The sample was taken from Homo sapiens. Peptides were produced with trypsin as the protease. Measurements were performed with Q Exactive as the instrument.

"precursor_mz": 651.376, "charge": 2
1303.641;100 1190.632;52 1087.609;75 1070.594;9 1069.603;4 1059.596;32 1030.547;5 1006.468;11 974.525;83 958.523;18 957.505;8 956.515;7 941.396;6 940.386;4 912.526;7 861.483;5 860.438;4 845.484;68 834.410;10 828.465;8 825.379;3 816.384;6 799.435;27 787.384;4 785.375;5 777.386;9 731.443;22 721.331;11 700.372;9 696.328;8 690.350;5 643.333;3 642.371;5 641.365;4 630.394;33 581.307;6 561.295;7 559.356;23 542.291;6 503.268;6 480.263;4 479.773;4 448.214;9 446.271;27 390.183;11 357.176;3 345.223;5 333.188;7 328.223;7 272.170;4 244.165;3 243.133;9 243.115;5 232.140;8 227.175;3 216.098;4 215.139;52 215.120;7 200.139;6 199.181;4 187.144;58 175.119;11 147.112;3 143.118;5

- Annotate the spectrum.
  y1 175.119
y2 232.140
y3 345.223
y4 446.271
y5 559.356
y6 630.394
y7 731.443
y8 845.484
y9 974.525
y10 1087.609
b2 215.139
b3 328.223
y9-18 956.515
y9-17 957.505
y10-18 1069.603
a2 187.144
precursor-18(2+) 642.371
LL-28 internal 199.181
NT internal 216.098
LL internal 227.175
LE internal 243.133
LEN internal 357.176

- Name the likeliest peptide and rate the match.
  TLLENTAITIGR (confident)

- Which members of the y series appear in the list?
  y1, y2, y3, y4, y5, y6, y7, y8, y9 and y10.

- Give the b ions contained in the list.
  b2 and b3.

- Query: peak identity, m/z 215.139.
  Peak m/z 215.139 -> b2: the first 2 residues (TL), charge 1+.

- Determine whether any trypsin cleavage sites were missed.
  Zero missed sites.